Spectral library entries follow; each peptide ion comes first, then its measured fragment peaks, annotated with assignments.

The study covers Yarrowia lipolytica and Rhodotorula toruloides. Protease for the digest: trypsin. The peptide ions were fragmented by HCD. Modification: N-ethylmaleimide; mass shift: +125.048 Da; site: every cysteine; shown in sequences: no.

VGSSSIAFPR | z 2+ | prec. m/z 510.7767
[129.102,8] [a2]
[136.076,4]
[157.097,30] [b2]
[173.128,4]
[175.119,5] [y1]
[185.165,4]
[187.071,4]
[199.108,4]
[226.119,4] [b3-H2O]
[244.129,13] [b3]
[255.146,5] [y2-NH3]
[272.172,26] [y2]
[285.156,4]
[295.141,4]
[313.151,10] [b4-H2O]
[336.696,5] [y6-H2O++]
[380.212,4] [y7-H2O++]
[382.172,5]
[400.184,7] [b5-H2O]
[414.199,4]
[414.723,25]
[419.241,35] [y3]
[423.727,6] [y8-H2O++]
[439.202,5]
[452.239,11] [y9-H2O++]
[483.762,6]
[490.278,97] [y4]
[492.767,11]
[495.257,5]
[501.772,35] [precursor-H2O++]
[513.267,5] [b6-H2O]
[603.362,45] [y5]
[606.293,5]
[690.394,60] [y6]
[741.400,4]
[777.425,44] [y7]
[828.437,4]
[864.457,52] [y8]
[903.468,10] [y9-H2O]
[921.478,100] [y9]
Confidence: 99%

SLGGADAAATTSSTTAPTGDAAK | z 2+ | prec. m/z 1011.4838
[173.127,8] [a2]
[178.315,14]
[283.378,7]
[301.112,10] [int(GGAD)]
[397.057,8]
[404.220,8] [y4]
[483.220,18] [b6-H2O]
[501.231,9] [b6]
[511.251,9]
[516.263,9]
[537.226,10]
[554.260,21] [b7-H2O]
[625.293,15] [b8-H2O]
[643.304,15] [b8]
[659.334,100] [y7]
[714.344,13] [b9]
[730.370,30] [y8]
[831.422,22] [y9]
[932.463,24] [y10]
[1019.498,27] [y11]
[1106.531,51] [y12]
[1207.578,50] [y13]
[1308.628,93] [y14]
[1327.577,8]
[1345.590,9]
[1361.648,11] [y15-H2O]
[1379.660,91] [y15]
[1450.707,46] [y16]
[1521.697,19]
[1636.765,15] [y18]
Confidence: 99%